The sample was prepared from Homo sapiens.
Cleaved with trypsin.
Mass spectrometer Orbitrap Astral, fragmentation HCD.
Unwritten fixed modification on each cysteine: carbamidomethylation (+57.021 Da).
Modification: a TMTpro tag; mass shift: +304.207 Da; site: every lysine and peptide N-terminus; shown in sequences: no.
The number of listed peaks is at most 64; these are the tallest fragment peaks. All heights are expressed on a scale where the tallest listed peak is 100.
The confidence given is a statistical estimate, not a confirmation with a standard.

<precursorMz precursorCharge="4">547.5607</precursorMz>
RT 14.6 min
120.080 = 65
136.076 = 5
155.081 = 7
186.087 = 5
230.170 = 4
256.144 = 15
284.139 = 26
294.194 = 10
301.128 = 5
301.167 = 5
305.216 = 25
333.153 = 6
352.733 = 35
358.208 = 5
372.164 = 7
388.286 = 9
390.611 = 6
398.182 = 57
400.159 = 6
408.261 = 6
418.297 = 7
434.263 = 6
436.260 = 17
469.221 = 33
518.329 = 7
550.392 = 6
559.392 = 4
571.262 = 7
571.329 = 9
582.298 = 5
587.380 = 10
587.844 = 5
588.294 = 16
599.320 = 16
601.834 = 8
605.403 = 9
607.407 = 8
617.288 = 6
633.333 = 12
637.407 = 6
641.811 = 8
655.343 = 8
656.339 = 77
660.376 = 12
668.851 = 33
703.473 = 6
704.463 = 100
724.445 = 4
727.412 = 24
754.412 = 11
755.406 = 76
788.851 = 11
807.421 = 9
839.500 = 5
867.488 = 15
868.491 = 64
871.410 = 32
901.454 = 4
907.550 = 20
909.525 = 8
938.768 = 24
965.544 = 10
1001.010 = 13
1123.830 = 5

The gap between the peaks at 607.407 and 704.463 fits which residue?
Here the gap is 97.056, a match for proline (P) with its residue mass of 97.053.

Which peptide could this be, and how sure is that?
MYGVLPWNAFPGKV
Assignment confidence: 99%

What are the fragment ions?
704.463 y4, 656.339 b3, 755.406 b4, 120.080 imm F, 868.491 b5, 398.182 internal-PWN, 352.733 y4++, 469.221 internal-PWNA, 284.139 internal-PW, 305.216 cleaved tag, 727.412 a4, 436.260 b1, 599.320 b2, 256.144 internal-PW-CO, 660.376 y9++, 587.380 internal-PGK, 965.544 b6, 571.329 a2, 607.407 y3, 155.081 internal-PG, 372.164 internal-WNA, 550.392 y2, 408.261 a1, 333.153 internal-NAF, 186.087 internal-NA, 136.076 imm Y, 301.128 internal-WN

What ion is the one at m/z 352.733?
m/z 352.733 is due to y4++, that is, the last 4 residues (PGKV), charge 2+.

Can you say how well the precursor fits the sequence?
-3.2 ppm, based on a calculated m/z of 547.5625.

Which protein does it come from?
Myelin proteolipid protein (PLP1, P60201), residues 206 to 219.